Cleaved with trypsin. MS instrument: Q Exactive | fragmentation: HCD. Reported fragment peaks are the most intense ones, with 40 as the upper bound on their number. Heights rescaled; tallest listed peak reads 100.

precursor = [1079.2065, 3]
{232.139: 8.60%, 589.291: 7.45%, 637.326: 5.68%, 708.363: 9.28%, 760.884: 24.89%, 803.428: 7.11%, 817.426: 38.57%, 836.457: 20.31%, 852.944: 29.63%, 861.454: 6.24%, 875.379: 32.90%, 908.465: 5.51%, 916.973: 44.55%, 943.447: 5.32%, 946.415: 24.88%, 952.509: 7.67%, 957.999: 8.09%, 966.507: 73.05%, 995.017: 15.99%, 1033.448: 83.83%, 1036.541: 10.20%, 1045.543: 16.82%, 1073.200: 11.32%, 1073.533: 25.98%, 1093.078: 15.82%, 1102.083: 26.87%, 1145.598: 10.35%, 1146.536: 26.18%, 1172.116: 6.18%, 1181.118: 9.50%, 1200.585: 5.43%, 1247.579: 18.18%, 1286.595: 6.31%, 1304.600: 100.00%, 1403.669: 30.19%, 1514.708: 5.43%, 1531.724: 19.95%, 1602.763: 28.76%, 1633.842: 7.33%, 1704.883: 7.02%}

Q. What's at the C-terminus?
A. Arginine, symbol R.

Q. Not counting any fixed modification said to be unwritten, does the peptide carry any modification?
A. Nope.

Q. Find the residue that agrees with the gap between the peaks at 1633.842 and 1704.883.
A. The step is 71.041; alanine (A) has residue mass 71.037 and matches it.

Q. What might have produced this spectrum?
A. KIEEHAKPISDSNAIAQVGTISAGNDEEVGR (99%)

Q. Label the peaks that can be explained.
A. y2 (232.139), y5 (589.291), b5 (637.326), b6 (708.363), b14^2 (760.884), b15^2 (817.426), b7 (836.457), b16^2 (852.944), y8 (875.379), b17-NH3^2 (908.465), b17^2 (916.973), y9 (946.415), b18-NH3^2 (957.999), b18^2 (966.507), b19^2 (995.017), y10 (1033.448), b20-H2O^2 (1036.541), b20^2 (1045.543), precursor-H2O^3 (1073.200), precursor-NH3^3 (1073.533), b21-H2O^2 (1093.078), b21^2 (1102.083), b22^2 (1145.598), y11 (1146.536), b23-H2O^2 (1172.116), b23^2 (1181.118), y24^2 (1200.585), y12 (1247.579), y13-H2O (1286.595), y13 (1304.600), y14 (1403.669), y15-NH3 (1514.708), y15 (1531.724), y16 (1602.763), b15 (1633.842), b16 (1704.883)

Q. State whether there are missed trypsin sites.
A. Yes; the enzyme missed 1, after K1.